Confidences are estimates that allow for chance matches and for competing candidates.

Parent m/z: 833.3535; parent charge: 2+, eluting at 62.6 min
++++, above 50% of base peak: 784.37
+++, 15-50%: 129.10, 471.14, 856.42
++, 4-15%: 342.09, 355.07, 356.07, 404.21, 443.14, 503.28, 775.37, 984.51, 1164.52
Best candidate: (ac)-S(ph)DDEIKSEHVQEK
Estimated confidence: firm
Modifications: acetylation on the N-terminus and phosphorylation on S1 | Precursor mass error: -0.4 ppm | Matched intensity: 88% | Bonds covered: 4 of 12
Peak labels: 129.10 [y1-H2O] | 342.09 [b3-H3PO4] | 404.21 [y3] | 471.14 [b4-H3PO4] | 503.28 [y4] | 784.37 [prec-H3PO4++] | 856.42 [y7] | 984.51 [y8] | 1164.52 [b10-H3PO4]

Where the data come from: Sample species: Caenorhabditis elegans. Experimental condition: material: whole animals, neuronal proteins labelled by TurboID; genotype: pan-neuronal pkc-1(A160E) gain of function; pan-neuronal TurboID; time: young adult; extract: streptavidin-enriched proteins, phosphopeptides. Digestion was done with trypsin. For these measurements the instrument was Q Exactive HF and fragmentation was done by HCD.